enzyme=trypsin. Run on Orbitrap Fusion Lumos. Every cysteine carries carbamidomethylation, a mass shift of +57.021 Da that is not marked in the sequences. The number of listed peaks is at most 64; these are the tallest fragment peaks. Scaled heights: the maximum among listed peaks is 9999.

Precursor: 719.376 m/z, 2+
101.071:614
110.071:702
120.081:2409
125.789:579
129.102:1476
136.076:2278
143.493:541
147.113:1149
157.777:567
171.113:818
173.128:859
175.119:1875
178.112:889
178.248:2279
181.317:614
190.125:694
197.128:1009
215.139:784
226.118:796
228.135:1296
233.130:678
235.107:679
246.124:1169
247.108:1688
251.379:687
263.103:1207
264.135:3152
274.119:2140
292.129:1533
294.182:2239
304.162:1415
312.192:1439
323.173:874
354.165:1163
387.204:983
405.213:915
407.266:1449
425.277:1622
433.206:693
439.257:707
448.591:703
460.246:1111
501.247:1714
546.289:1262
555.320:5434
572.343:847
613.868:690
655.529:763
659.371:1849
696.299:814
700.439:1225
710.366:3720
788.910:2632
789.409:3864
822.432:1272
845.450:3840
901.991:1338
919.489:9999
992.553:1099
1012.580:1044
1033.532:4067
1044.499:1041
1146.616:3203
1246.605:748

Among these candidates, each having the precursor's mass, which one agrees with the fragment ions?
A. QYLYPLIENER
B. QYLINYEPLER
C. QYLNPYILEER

QYLNPYILEER, listed as C.

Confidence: 90%
Annotated peaks: y7 919.489; y8 1033.532; precursor-H2O^2+ 710.366; y9 1146.616; a2 264.135; Imm-Y 136.076; b2-H2O 274.119; y1 175.119; y5 659.371; b4-H2O 501.247; b2 292.129; y2 304.162; internal-LN 228.135; y6 822.432; y4 546.289; y7^2+ 460.246; b3-H2O 387.204; b3 405.213; b10-NH3 1246.605; y3 433.206; a1 101.071